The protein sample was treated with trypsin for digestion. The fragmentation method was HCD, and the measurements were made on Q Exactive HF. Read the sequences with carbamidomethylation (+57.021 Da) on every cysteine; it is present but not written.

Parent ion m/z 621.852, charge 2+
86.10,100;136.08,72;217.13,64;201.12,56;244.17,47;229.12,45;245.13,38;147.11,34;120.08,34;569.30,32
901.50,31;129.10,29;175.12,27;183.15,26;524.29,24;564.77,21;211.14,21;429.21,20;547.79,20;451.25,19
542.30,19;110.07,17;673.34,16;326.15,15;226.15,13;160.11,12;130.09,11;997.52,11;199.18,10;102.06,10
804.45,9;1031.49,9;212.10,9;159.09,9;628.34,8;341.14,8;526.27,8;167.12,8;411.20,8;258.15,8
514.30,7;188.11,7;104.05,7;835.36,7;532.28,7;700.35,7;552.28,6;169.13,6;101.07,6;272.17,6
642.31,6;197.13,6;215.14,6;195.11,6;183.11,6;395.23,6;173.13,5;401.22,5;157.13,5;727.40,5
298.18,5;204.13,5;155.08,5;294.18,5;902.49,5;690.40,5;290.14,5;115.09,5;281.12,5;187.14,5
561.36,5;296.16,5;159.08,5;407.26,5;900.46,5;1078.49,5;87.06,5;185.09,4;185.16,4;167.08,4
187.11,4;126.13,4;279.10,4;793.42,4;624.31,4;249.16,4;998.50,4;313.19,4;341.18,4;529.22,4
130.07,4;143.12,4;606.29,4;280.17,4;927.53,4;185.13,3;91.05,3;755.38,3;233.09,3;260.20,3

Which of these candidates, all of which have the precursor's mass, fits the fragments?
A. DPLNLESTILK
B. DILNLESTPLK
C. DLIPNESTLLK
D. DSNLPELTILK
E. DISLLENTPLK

Answer: C, DLIPNESTLLK. The counts of b and y ions that match are 4 for A, 5 for B, 8 for C, 3 for D and 3 for E.

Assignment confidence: 0.99
Interpreted peaks:
86.10  imm. L/I
201.12  a2
229.12  b2
147.11  y1
901.50  y8
129.10  y1-H2O
451.25  y8²⁺
130.09  y1-NH3
102.06  imm. E
804.45  y7
341.14  internal PNE
642.31  internal PNESTL
690.40  y6
561.36  y5
87.06  imm. N
260.20  y2